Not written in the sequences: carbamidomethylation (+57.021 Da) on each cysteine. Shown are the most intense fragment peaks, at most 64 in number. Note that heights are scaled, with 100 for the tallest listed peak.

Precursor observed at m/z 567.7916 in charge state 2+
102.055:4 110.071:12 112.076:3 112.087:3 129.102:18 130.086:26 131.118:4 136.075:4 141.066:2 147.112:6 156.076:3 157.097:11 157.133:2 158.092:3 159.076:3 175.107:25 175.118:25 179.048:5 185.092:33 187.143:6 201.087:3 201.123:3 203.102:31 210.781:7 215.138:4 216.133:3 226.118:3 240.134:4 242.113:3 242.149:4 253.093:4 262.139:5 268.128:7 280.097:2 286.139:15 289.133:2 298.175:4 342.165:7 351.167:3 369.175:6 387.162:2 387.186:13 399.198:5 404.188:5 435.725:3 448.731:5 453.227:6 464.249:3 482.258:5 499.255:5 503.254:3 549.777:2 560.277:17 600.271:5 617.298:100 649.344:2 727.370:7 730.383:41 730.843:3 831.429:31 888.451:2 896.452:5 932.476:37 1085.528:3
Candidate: TTTTLGGVNDR
Match confidence: secure, 99%
Monoisotopic mass: 1133.5677 Da
Precursor error: +0.9 ppm
Cleavage: one end was not made by the enzyme
Residues whose order the peaks leave open: N9-D10
Fragment ions:
102.055 4 unknown
110.071 12 unknown
112.076 3 unknown
112.087 3 immonium R-NH3
129.102 18 int. GV-CO
130.086 26 unknown
131.118 4 unknown
136.075 4 unknown
141.066 2 unknown
147.112 6 unknown
156.076 3 unknown
157.097 11 int. GV
157.133 2 unknown
158.092 3 y1-NH3+
159.076 3 unknown
175.107 25 a2+
175.118 25 y1+
179.048 5 unknown
185.092 33 b2-H2O+
187.143 6 int. TL-CO
201.087 3 unknown
201.123 3 unknown
203.102 31 b2+
210.781 7 unknown
215.138 4 int. TL
216.133 3 unknown
226.118 3 unknown
240.134 4 unknown
242.113 3 unknown
242.149 4 unknown
253.093 4 unknown
262.139 5 unknown
268.128 7 unknown
280.097 2 unknown
286.139 15 b3-H2O+
289.133 2 unknown
298.175 4 unknown
342.165 7 unknown
351.167 3 unknown
369.175 6 unknown
387.162 2 y3-NH3+
387.186 13 b4-H2O+
399.198 5 unknown
404.188 5 y3+
435.725 3 unknown
448.731 5 unknown
453.227 6 unknown
464.249 3 unknown
482.258 5 unknown
499.255 5 unknown
503.254 3 y4+
549.777 2 unknown
560.277 17 y5+
600.271 5 y6-NH3+
617.298 100 y6+
649.344 2 unknown
727.370 7 unknown
730.383 41 y7+
730.843 3 unknown
831.429 31 y8+
888.451 2 unknown
896.452 5 unknown
932.476 37 y9+
1085.528 3 unknown

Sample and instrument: Source species: Actinia fragacea. Experimental condition: extract: SDT buffer protein extract, trypsin digest. Proteolytic enzyme: trypsin. Instrument used: Q Exactive HF.